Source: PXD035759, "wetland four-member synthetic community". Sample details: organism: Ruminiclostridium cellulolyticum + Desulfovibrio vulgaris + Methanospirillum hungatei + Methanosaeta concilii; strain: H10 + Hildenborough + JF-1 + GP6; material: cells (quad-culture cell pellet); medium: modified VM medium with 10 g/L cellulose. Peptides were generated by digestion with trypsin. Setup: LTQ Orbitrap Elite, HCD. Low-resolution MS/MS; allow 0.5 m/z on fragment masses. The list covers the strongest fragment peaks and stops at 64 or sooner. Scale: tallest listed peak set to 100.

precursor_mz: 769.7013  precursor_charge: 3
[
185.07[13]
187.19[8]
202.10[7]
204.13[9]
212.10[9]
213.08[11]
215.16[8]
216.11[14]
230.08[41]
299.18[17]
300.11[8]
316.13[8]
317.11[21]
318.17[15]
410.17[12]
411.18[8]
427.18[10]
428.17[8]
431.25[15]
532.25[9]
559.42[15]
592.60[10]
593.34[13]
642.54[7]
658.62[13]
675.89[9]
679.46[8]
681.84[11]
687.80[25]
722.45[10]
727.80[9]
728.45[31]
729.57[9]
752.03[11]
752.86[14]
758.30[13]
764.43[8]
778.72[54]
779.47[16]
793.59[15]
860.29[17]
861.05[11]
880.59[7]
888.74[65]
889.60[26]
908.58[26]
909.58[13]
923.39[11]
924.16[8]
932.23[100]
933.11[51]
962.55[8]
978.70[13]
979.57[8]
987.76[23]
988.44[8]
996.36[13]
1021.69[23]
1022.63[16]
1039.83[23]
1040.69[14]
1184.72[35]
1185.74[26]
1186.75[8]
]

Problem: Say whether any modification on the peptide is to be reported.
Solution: No, none.

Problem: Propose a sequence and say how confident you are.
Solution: DNSQSGYTGNVYLDAYKLNGK - secure

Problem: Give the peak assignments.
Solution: 187.19 -> y2-NH3 | 202.10 -> a2 | 204.13 -> y2 | 212.10 -> b2-H2O | 213.08 -> b2-NH3 | 230.08 -> b2 | 299.18 -> b3-H2O | 317.11 -> b3 | 431.25 -> y4 | 532.25 -> b5 | 559.42 -> y5 | 642.54 -> y11(2+) | 722.45 -> y6 | 727.80 -> y13(2+) | 758.30 -> b14(2+) | 778.72 -> y14(2+) | 793.59 -> y7 or b15(2+) | 860.29 -> y15(2+) | 888.74 -> y16(2+) | 908.58 -> y8 | 909.58 -> y8+i | 932.23 -> y17(2+) | 996.36 -> y18(2+) | 1021.69 -> y9 | 1022.63 -> y9+i | 1039.83 -> y19(2+) | 1184.72 -> y10 | 1185.74 -> y10+i

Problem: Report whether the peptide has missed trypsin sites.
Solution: 1 in total, after K17.

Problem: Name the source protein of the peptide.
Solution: cellulase (Ccel_0739, B8I7W0, Ruminiclostridium cellulolyticum), residues 170 to 190.

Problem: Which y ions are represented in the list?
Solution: y2, y4, y5, y6, y8, y9, y10, y11, y13, y14, y15, y16, y17, y18 and y19.

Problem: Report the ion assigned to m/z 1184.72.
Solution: m/z: 1184.72 | Ion: y10 | Description: the last 10 residues (YLDAYKLNGK), charge 1+